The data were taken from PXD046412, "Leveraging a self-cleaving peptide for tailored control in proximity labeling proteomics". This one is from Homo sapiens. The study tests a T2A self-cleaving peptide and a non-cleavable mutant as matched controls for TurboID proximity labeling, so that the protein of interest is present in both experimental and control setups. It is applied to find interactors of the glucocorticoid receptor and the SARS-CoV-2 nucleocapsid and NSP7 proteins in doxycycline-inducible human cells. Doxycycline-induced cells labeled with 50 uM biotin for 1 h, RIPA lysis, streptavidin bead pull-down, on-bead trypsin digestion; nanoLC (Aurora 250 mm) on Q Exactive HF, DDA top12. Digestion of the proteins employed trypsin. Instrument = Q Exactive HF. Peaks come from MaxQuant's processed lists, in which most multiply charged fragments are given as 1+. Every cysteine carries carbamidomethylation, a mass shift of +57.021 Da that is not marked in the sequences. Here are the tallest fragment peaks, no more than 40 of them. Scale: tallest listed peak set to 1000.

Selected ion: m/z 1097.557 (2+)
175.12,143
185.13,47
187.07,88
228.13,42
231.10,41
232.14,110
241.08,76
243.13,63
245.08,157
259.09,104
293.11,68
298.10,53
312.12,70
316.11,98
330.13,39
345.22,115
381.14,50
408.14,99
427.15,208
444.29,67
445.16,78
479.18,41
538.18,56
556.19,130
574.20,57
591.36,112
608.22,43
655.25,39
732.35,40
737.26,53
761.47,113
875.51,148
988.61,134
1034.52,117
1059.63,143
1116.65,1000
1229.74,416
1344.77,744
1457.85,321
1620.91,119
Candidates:
1. EEADEYIDIGALNGIFVLGR: 99%
Mods: none
Calculated monoisotopic mass: 2193.0954 Da
Bond coverage: 16 of 19
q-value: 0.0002
Source protein: ATP-citrate synthase (ACLY, P53396)
Residues: 1046-1065
Order not shown by the fragments: A11-L12, G14-I15
Annotated peaks: 175.12 y1, 232.14 y2, 345.22 y3, 444.29 y4, 591.36 y5, 761.47 y7, 875.51 y8, 1059.63 y10, 1116.65 y11, 1229.74 y12, 1344.77 y13, 1457.85 y14, 1620.91 y15, 259.09 b2, 330.13 b3, 445.16 b4, 574.20 b5, 737.26 b6, 241.08 b2-H2O, 312.12 b3-H2O, 427.15 b4-H2O, 556.19 b5-H2O, 231.10 a2, 185.13 AL internal, 187.07 AD internal, 228.13 LN internal, 245.08 DE internal, 293.11 EY internal, 298.10 EAD-H2O internal, 316.11 EAD internal, 408.14 DEY internal, 479.18 ADEY internal